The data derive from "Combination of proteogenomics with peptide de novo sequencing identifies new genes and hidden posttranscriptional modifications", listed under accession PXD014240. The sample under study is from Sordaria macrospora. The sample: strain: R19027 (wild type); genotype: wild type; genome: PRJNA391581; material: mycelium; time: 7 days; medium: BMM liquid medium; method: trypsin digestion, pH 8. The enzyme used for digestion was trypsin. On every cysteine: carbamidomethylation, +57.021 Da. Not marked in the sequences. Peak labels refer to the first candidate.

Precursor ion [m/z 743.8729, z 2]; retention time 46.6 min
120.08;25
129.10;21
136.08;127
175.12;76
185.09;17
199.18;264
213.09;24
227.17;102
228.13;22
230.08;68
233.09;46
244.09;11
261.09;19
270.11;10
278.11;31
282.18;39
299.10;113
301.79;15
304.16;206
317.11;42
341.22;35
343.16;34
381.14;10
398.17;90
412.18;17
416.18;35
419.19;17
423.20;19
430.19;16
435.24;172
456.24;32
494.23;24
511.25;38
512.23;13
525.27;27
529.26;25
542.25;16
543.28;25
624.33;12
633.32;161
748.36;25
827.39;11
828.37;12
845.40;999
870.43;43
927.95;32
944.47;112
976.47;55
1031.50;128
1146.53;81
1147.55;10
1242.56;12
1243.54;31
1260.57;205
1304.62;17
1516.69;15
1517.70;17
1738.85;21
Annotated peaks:
  175.12 y1
  185.09 PD-28 internal
  199.18 a2
  213.09 PD internal
  227.17 b2
  228.13 IN internal
  230.08 ND internal
  299.10 NDS-18 internal
  304.16 y2
  317.11 NDS internal
  341.22 b3
  343.16 IND internal
  416.18 NDSV internal
  419.19 y3
  423.20 y7(2+)
  430.19 INDS internal
  456.24 b4
  525.27 b5-18
  542.25 PDTID internal
  543.28 b5
  624.33 b6-18
  633.32 y5
  827.39 y7-18
  828.37 y7-17
  845.40 y7
  944.47 y8
  1031.50 y9
  1146.53 y10
  1242.56 y11-18
  1243.54 y11-17
  1260.57 y11
Possible peptides:
1. LINDSVPDTIDER: secure
Precursor mass error: +0.1 ppm; Explained intensity: 75%; Source protein: Fimbrin (SMACR_06170, A0A8S8ZRL9); Protein positions: 185-197; Observed mass: 1485.731 Da